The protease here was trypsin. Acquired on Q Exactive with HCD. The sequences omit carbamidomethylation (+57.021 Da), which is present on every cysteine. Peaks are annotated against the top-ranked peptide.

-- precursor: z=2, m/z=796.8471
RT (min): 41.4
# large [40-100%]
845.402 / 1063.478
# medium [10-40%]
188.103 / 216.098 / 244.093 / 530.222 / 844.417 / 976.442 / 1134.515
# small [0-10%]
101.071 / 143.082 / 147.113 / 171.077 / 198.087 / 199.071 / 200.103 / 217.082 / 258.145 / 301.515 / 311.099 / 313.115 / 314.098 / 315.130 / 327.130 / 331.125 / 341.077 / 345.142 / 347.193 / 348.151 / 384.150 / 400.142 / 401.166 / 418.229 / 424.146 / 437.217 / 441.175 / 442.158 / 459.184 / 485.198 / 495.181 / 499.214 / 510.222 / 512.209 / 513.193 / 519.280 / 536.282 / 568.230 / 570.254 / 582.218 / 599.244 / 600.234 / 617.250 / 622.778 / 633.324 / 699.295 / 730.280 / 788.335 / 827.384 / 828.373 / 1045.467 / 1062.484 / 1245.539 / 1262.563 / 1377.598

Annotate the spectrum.
y1 = 147.113, y6 = 633.324, y8 = 845.402, y9 = 976.442, y10 = 1063.478, y11 = 1134.515, y12 = 1262.563, y13 = 1377.598, b2 = 216.098, b3 = 331.125, b4 = 459.184, b5 = 530.222, b6 = 617.250, y2-NH3 = 258.145, y8-H2O = 827.384, y8-NH3 = 828.373, y10-H2O = 1045.467, y12-NH3 = 1245.539, y12-H2O++ = 622.778, b2-H2O = 198.087, b2-NH3 = 199.071, b3-H2O = 313.115, b3-NH3 = 314.098, b4-H2O = 441.175, b4-NH3 = 442.158, b5-H2O = 512.209, b5-NH3 = 513.193, b6-H2O = 599.244, b6-NH3 = 600.234, b7-H2O = 730.280, a2 = 188.103, prec-NH3++ = 788.335, internal AA = 143.082, internal QA = 200.103, internal TD = 217.082, internal DQ = 244.093, internal DQA = 315.130, internal TDQ-H2O = 327.130, internal TDQ = 345.142, Imm-Q = 101.071

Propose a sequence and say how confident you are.
- NTDQASMPDDTAAQK 99%